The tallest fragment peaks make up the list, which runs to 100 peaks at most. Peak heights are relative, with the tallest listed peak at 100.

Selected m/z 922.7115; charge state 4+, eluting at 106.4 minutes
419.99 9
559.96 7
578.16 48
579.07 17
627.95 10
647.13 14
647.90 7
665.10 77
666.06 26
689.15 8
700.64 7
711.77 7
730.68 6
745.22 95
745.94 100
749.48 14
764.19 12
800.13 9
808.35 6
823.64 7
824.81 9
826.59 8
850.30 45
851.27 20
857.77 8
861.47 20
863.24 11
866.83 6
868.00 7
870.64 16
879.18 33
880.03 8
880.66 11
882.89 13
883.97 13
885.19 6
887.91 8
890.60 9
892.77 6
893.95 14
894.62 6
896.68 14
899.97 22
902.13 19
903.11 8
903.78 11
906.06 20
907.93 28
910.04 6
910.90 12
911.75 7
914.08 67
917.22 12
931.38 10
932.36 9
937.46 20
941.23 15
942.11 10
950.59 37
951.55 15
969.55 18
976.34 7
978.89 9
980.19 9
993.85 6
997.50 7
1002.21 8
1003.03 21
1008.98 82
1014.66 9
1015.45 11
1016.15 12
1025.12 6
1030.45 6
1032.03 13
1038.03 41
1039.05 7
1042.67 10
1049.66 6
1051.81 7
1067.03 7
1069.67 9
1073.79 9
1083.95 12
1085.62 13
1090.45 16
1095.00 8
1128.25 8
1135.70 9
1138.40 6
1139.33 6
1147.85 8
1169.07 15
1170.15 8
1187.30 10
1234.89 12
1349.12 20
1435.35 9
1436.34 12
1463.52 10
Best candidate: [TMT6plex]-K[TMT6plex]LMSANASDLPLSIEC[Carbamidomethyl]FMNDIDVSGTMNR (confident)
Modifications: a TMT 6/10/11-plex tag on the N-terminus, a TMT 6/10/11-plex tag on K1 and carbamidomethylation on C16; Intensity explained: 28%; Bond coverage: 10 of 28; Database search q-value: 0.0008; Protein: Heat shock 70 kDa protein 4 (Hspa4, Q61316); Measured neutral mass: 3686.817 Da
Matched peaks:
y3: 419.99
y5: 578.16
y6: 665.10
y7: 764.19
y8: 879.18
y15^2+: 894.62
b10^2+: 745.22
b12^2+: 850.30
b13^2+: 893.95
b14^2+: 950.59
b16^2+: 1095.00
y6-18: 647.13
y5 isotope: 579.07
y6 isotope: 666.06
y8 isotope: 880.03

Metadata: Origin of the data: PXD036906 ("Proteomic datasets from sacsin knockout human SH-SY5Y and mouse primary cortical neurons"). Species: Mus musculus. Proteins were proteolysed with trypsin. MS/MS fragmentation: CID. MS2 resolution: low (0.5 m/z tolerance).